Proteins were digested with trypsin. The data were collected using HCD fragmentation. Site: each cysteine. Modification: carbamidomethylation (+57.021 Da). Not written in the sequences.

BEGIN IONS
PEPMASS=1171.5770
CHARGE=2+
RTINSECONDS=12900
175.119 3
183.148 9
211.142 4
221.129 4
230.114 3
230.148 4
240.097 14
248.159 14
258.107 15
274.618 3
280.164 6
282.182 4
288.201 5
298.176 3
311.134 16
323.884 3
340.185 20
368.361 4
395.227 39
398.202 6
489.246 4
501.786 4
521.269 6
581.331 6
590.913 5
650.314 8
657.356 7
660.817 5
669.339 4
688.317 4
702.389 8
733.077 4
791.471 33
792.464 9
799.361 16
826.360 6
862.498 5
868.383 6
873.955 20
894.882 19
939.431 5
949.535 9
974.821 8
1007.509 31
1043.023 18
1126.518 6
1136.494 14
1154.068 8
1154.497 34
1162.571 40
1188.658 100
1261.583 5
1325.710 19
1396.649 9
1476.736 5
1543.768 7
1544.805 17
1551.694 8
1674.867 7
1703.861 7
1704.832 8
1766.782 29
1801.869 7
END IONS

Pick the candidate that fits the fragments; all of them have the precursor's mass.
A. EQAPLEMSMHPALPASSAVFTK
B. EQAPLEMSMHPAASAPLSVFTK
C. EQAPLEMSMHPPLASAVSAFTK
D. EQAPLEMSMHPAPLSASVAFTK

B, which is EQAPLEMSMHPAASAPLSVFTK. b and y ions matched: 11 for A, 15 for B, 11 for C and 11 for D.

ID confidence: 0.99
Peak annotations: 1188.658 [y12], 1162.571 [precursor-H2O++], 395.227 [y3], 1154.497 [b10], 791.471 [y7], 1007.509 [y19++], 340.185 [internal-PLE], 1325.710 [y13], 1043.023 [y20++], 311.134 [b3-H2O], 799.361 [b7], 258.107 [b2], 1136.494 [b10-H2O], 248.159 [y2], 240.097 [b2-H2O], 183.148 [internal-PL-CO], 949.535 [y9], 650.314 [b6-H2O], 1551.694 [b15], 1543.768 [y15], 521.269 [b5-H2O], 581.331 [y5], 868.383 [b8-H2O], 398.202 [internal-PAASA], 280.164 [internal-PLS-H2O], 862.498 [y8], 230.148 [y2-H2O], 282.182 [internal-APL], 211.142 [internal-PL], 688.317 [b13-H2O++], 298.176 [internal-PLS], 230.114 [a2]